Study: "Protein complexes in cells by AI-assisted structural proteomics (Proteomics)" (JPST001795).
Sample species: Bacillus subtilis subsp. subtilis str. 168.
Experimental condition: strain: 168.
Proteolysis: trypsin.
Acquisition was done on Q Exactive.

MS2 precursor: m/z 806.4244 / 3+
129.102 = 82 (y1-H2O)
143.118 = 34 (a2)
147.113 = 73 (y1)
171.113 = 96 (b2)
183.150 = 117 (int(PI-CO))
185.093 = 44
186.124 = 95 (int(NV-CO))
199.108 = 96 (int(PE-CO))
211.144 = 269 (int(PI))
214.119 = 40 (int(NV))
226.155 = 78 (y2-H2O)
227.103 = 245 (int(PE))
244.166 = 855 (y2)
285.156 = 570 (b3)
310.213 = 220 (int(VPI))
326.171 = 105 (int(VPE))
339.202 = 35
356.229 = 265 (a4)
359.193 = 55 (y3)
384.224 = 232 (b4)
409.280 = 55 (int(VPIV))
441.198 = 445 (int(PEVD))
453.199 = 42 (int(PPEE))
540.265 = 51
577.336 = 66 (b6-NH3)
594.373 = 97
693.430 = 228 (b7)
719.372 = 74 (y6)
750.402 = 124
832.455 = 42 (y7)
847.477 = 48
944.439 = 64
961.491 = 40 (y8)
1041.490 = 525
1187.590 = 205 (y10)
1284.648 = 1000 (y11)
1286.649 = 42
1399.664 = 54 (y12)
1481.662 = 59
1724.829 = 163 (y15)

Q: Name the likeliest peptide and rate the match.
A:
  VANVPIVPEVDPPEELFNVDPK, 99%

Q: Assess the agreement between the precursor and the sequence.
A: The m/z calculates to 806.4248, so the error is -0.5 ppm.

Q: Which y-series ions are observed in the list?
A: y1, y2, y3, y6, y7, y8, y10, y11, y12 and y15.